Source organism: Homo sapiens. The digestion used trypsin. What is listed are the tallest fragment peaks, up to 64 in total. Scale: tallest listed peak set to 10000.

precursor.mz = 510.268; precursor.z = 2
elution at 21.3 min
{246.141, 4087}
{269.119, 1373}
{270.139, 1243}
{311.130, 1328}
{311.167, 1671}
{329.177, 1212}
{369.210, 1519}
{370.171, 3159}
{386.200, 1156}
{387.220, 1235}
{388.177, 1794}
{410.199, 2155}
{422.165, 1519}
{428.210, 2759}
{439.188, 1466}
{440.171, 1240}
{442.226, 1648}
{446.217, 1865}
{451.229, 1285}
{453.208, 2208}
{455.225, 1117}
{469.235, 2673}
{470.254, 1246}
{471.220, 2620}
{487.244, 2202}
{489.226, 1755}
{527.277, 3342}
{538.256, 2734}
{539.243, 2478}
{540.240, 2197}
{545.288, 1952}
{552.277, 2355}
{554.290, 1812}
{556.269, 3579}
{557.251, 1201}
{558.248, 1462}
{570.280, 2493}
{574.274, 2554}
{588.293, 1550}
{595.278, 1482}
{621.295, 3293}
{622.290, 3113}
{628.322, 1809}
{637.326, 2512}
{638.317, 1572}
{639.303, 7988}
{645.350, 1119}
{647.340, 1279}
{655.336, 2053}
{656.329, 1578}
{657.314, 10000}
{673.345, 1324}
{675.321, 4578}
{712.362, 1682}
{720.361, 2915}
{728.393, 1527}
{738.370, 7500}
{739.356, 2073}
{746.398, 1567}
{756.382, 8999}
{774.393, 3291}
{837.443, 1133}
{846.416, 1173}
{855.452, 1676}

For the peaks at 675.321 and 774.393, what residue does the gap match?
The step is 99.072; valine (V) has residue mass 99.068 and matches it.

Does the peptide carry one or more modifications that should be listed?
Negative.

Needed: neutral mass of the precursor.
Taking the proton mass 1.00728 off the m/z and then multiplying by 2 gives 1018.521 Da.

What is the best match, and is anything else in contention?
1. VTQGTTSVVQ (prob. 0.99)

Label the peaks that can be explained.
{"246.14": "y2", "311.17": "b3-H2O", "329.18": "b3", "386.20": "b4", "387.22": "internal TSVV", "388.18": "internal TQGT", "469.24": "b5-H2O", "487.24": "b5", "570.28": "b6-H2O", "588.29": "b6", "657.31": "b7-H2O", "673.35": "y7-H2O", "675.32": "b7", "746.40": "a8", "756.38": "b8-H2O", "774.39": "b8", "855.45": "b9-H2O"}

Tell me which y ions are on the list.
y2.

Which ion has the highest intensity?
Assignment for m/z 657.314: b7-H2O, i.e. the first 7 residues (VTQGTTS), charge 1+ after loss of water.

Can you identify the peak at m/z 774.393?
The ion b8 gives the peak at m/z 774.393; it corresponds to the first 8 residues (VTQGTTSV), charge 1+.